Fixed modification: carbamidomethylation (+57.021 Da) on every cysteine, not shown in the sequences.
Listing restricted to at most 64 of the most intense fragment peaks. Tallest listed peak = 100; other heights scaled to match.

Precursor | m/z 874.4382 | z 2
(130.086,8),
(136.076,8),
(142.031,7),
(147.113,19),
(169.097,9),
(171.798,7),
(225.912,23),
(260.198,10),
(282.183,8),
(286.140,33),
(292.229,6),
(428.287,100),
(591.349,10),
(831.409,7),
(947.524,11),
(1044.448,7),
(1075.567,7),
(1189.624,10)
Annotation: 147.113: y1 +K, 260.198: y2 +L, 428.287: y4 +PA, 591.349: y5 +Y, 947.524: y8 +QDL, 1075.567: y9 +Q, 1189.624: y10 +N, 286.140: b3 +IGD, 1044.448: b9, 130.086: y1-NH3, 169.097: internal PA, 282.183: internal PAL, 136.076: imm(Y)
Best candidate: IGDLCNQQDLYPALK 99%
Elemental formula: C76H122N20O25S
Calculated mass: 1746.8611 Da
Explained intensity: 83%
Bonds covered: 9 of 14
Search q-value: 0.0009
Cleavage: one end was not made by the enzyme
Residues the ladder does not order: I1-D3, L4-C5, Q8-D9, P12-A13

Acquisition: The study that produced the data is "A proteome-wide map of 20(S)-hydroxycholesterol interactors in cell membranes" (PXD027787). organism=Mus musculus. Experimental condition: strain: NIH3T3; material: cell lysate; extract: biotinylated 20(S)-hydroxycholesterol probe pulldown. Digestion enzyme: trypsin. Frag. method: HCD.